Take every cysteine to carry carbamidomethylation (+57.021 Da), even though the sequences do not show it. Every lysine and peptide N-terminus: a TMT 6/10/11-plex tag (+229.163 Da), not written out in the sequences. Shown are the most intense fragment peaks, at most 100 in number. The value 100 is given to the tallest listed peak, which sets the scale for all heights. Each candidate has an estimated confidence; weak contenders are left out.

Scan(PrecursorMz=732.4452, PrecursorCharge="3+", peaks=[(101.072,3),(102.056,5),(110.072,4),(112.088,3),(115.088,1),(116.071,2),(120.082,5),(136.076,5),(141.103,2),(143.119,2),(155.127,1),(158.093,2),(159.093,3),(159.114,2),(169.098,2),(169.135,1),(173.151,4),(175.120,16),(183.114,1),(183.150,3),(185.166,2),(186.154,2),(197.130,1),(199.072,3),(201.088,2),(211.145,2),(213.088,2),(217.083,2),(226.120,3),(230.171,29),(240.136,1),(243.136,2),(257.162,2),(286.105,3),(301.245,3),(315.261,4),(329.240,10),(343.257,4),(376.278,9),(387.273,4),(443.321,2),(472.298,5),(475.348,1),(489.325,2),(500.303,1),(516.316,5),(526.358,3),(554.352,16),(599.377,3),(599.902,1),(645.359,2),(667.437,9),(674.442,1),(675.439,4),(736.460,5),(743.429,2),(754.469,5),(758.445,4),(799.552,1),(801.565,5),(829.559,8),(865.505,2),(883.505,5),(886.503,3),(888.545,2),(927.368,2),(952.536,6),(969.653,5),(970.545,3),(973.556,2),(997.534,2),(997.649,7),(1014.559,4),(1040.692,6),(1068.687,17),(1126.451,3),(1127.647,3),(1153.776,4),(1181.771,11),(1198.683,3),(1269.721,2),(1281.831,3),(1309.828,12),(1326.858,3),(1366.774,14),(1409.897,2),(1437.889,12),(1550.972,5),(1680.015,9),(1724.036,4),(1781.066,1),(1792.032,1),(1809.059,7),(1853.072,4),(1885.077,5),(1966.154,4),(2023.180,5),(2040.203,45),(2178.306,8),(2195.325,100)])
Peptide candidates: {"IEKPAALQQLEEIVR": "99%"}
Molecular formula: C93[13C]8H173N23[15N]2O28
Calculated mass: 2194.3091 Da
Error: +2.1 ppm
Intensity explained: 60%
Bond coverage: 13 of 14
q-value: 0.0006
Species: Cupriavidus necator
Precursor neutral mass: 2194.314 Da
Residues the ladder does not order: I13-V14
Ion assignments: 101.072 = immonium Q; 102.056 = immonium E; 112.088 = immonium R-17; 158.093 = y1-17; 175.120 = y1; 230.171 = whole tag; 240.136 = int. PAA; 257.162 = y2-17; 315.261 = a1; 343.257 = b1; 387.273 = y3; 472.298 = b2; 516.316 = y4; 526.358 = int. KPA; 645.359 = y5; 758.445 = y6; 801.565 = a3; 829.559 = b3; 886.503 = y7; 969.653 = a5; 997.534 = y8-17; 997.649 = b5; 1014.559 = y8; 1040.692 = a6; 1068.687 = b6; 1127.647 = y9; 1153.776 = a7; 1181.771 = b7; 1198.683 = y10; 1269.721 = y11; 1281.831 = a8; 1309.828 = b8; 1366.774 = y12; 1409.897 = a9; 1437.889 = b9; 1550.972 = b10; 1680.015 = b11; 1724.036 = y13; 1781.066 = a12; 1792.032 = b12-17; 1809.059 = b12; 1853.072 = y14; 2195.325 = p

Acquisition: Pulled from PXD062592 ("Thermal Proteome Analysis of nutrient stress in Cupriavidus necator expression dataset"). The sample comes from Cupriavidus necator H16. Conditions of this sample: strain: H16; material: cells. The proteins were cleaved with trypsin. The spectra were recorded on Q Exactive. Multiply charged fragments may be listed at their singly charged m/z, since the data were charge-deconvoluted.